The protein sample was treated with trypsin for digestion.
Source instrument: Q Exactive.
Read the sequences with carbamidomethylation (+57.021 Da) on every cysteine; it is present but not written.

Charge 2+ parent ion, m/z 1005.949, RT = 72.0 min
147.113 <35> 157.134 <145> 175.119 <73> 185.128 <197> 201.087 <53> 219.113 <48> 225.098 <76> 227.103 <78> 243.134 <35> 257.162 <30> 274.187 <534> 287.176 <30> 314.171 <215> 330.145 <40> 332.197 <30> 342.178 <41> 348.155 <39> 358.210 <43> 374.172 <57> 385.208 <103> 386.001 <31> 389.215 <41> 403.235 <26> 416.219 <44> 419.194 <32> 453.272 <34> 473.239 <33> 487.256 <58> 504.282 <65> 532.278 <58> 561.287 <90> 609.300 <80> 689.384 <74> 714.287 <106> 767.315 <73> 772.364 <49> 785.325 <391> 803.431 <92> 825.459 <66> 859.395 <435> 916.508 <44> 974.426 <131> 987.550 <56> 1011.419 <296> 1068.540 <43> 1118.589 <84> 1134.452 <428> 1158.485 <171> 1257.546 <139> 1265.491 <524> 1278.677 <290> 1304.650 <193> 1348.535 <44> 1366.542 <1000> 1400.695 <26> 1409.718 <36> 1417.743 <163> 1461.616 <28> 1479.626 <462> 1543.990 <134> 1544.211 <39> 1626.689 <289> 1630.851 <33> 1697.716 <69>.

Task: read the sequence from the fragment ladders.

Precursor record: m/z 1005.949 | charge 2+ | neutral mass 2009.883 Da.

y series, reading in from the C-terminus, initial value water plus a proton (19.018):
y1 175.119: +156.101 = R
y2 274.187: +99.068 = V
y3 389.215: +115.028 = D
y5 609.300: +220.085 = possibly G + Y (order not shown)
y6 772.364: +163.064 = Y
y7 859.395: +87.031 = S
y8 974.426: +115.031 = D
y9 1134.452: +160.026 = C(+57.02)
y10 1265.491: +131.039 = M
y11 1366.542: +101.051 = T
y12 1479.626: +113.084 = L/I
y13 1626.689: +147.063 = F
y14 1697.716: +71.027 = A
Gap from the last y ion to MH+: 313.17 = unidentified residues

Stepping through the b ions from the N-terminus, beginning from a proton (1.007):
b2 185.128: +184.121 = possibly A + L/I (order not shown)
b3 314.171: +129.043 = E
b4 385.208: +71.037 = A
b5 532.278: +147.070 = F

Together the steps give {184.121}EAFLTMCDSY{220.085}DVR, with each open stretch written as its mass. L stands for leucine or isoleucine, which have the same mass.

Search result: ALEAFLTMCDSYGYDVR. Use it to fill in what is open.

184.121 = AL (calculated 184.121)
220.085 = GY (calculated 220.085)
The peptide's calculated mass is 2009.886 Da.

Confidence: 99%
Explained peaks: a_2 = 157.134; y_1 = 175.119; b_2 = 185.128; internal EA = 201.087; internal AF = 219.113; internal LE = 243.134; y_2-NH3 = 257.162; y_2 = 274.187; b_3 = 314.171; internal EAF-H2O = 330.145; internal AFL = 332.197; internal EAF = 348.155; b_4 = 385.208; y_3 = 389.215; a_5 = 504.282; b_5 = 532.278; y_5 = 609.300; y_6 = 772.364; y_7 = 859.395; y_8 = 974.426; y_9 = 1134.452; y_10 = 1265.491; y_11-H2O = 1348.535; y_11 = 1366.542; y_12-H2O = 1461.616; y_12 = 1479.626; y_13 = 1626.689; y_14 = 1697.716
Probable co-eluting peptide: HSAMTADAPEFVQNVLGEMALNKGDELK (3+), giving y_1 = 147.113; b_2 = 225.098; y_5 = 561.287; y_6 = 689.384; b_7 = 714.287; b_8 = 785.325; y_7 = 803.431; y_8 = 916.508; y_9 = 987.550; b_10 = 1011.419; y_10 = 1118.589; b_11 = 1158.485; y_12 = 1304.650; y_13 = 1417.743; y_15 = 1630.851